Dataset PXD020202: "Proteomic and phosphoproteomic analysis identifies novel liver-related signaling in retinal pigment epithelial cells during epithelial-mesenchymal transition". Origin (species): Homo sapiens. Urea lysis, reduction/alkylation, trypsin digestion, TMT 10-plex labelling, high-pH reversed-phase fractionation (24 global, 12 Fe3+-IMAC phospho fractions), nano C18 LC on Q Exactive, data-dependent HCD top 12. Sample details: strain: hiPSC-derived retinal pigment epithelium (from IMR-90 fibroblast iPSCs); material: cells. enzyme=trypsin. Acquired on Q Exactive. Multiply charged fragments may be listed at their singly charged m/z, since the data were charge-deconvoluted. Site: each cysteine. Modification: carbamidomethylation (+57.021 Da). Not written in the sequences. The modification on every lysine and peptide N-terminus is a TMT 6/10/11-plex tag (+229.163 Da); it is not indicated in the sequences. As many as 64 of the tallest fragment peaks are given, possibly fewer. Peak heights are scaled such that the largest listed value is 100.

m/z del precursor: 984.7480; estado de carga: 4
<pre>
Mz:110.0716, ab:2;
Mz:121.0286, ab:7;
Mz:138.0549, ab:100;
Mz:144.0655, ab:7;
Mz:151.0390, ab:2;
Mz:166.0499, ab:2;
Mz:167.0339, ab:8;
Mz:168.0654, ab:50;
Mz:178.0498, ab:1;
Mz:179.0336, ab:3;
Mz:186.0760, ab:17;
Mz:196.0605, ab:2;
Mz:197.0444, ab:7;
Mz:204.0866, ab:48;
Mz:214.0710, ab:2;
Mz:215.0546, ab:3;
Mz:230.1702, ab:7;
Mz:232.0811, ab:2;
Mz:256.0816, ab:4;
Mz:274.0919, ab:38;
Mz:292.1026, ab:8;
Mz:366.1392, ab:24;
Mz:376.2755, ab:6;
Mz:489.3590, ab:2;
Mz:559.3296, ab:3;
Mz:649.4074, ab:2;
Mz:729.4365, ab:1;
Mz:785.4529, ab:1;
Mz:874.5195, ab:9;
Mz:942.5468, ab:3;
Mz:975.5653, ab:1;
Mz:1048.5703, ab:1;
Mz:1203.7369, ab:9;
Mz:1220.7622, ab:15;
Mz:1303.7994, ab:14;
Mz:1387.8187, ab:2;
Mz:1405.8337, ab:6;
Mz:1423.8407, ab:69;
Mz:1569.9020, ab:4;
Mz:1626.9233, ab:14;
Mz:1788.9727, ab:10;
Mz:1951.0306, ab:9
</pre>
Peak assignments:
y1 +K: 376.2755
y4 +SSV: 649.4074
y6 +PQ: 874.5195
y7 +T: 975.5653
b3 +TID: 559.3296
b5 +LG: 729.4365
b8 +AAA: 942.5468
imm(H): 110.0716
cleaved tag: 230.1702
Proposed peptide: TIDLGAAAHYTGDKAS(+79.97)PDQNASTHTPQSSVK
Chance of being right: 0.25
Runners-up: TIDLGAAAHY(+79.97)TGDKASPDQNASTHTPQSSVK (prob. 0.20); TIDLGAAAHYTGDKASPDQNAS(+79.97)THTPQSSVK (prob. 0.05); TIDLGAAAHYT(+79.97)GDKASPDQNASTHTPQSSVK (prob. 0.05)
Measured neutral mass: 3934.963 Da